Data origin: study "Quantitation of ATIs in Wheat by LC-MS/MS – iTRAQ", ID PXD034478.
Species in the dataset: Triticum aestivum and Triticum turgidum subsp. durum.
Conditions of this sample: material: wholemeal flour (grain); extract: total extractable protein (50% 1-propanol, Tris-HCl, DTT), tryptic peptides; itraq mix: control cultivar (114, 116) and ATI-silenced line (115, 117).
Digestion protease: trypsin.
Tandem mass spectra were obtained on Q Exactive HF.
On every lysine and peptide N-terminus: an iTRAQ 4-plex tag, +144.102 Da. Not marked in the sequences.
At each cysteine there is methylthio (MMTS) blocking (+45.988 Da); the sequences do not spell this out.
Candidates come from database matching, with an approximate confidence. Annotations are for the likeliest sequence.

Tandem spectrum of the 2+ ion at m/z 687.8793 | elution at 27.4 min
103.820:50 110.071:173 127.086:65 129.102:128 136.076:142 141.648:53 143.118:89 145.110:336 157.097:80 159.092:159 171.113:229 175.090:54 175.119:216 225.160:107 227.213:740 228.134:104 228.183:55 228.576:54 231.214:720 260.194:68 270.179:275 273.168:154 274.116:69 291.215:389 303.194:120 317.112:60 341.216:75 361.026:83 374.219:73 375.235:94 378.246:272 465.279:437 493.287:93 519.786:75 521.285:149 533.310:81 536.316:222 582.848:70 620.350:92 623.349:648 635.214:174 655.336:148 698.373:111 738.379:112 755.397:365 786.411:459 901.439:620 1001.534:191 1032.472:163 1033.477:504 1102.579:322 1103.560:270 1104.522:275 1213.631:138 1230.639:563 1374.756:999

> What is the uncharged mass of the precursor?
First m/z − 1.00728, then × 2: 1373.744 Da.

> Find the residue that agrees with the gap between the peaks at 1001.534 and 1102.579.
The gap is 101.045, which matches threonine (T), residue mass 101.048.

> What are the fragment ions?
whole tag = 145.110; y1 = 175.119; b1 = 273.168; b2 = 374.219; y3 = 375.235; a3 = 493.287; b3 = 521.285; b4 = 620.350; y6 = 698.373; y7-NH3 = 738.379; y7 = 755.397; y9 = 1001.534; y10 = 1102.579

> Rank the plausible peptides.
QTFVGPPETVR
Probability correct: 99%